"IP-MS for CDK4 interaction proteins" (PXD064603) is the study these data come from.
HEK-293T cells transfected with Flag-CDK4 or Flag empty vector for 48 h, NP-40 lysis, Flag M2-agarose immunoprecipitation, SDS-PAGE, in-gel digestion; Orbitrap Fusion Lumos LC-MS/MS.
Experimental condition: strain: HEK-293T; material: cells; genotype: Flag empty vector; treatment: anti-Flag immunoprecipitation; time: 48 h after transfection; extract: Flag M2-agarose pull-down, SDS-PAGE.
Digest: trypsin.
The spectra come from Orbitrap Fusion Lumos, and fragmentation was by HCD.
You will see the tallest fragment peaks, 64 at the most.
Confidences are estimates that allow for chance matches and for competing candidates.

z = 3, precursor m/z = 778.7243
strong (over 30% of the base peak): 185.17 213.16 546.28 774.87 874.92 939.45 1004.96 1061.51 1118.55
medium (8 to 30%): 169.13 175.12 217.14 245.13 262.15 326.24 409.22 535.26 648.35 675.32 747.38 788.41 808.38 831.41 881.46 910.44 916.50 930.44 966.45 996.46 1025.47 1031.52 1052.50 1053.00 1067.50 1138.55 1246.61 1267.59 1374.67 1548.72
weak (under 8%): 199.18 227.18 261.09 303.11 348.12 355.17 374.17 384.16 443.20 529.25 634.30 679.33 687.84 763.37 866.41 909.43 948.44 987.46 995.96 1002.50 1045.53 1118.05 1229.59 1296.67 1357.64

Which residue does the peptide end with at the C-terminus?
Arginine, symbol R.

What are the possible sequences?
1) VILMESLC[Propionamide]QQSDKLEHFSR (strong, 90%)

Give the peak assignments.
175.12 y1 | 185.17 a2 | 199.18 internal-IL-CO | 213.16 b2 | 217.14 internal-LM-CO | 227.18 internal-IL | 245.13 internal-LM | 261.09 internal-ME | 262.15 y2 | 303.11 internal-C[Propionamide]Q | 326.24 b3 | 348.12 internal-MES | 374.17 internal-LME | 409.22 y3 | 529.25 y4-NH3 | 546.28 y4 | 675.32 y5 | 679.33 y11-NH3^2+ | 687.84 y11^2+ | 774.87 y12^2+ | 788.41 y6 | 831.41 y13^2+ | 866.41 y14-NH3^2+ | 874.92 y14^2+ | 916.50 y7 | 930.44 y15-H2O^2+ | 939.45 y15^2+ | 995.96 y16-H2O^2+ | 996.46 y16-NH3^2+ | 1004.96 y16^2+ | 1052.50 y17-H2O^2+ | 1053.00 y17-NH3^2+ | 1061.51 y17^2+ | 1118.05 y18^2+ | 1118.55 y9 | 1229.59 y10-NH3 | 1246.61 y10 | 1357.64 y11-NH3 | 1374.67 y11 | 1548.72 y12

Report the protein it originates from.
Cytospin-A (SPECC1L, Q69YQ0), residues 443 to 461.

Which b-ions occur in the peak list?
b2 and b3.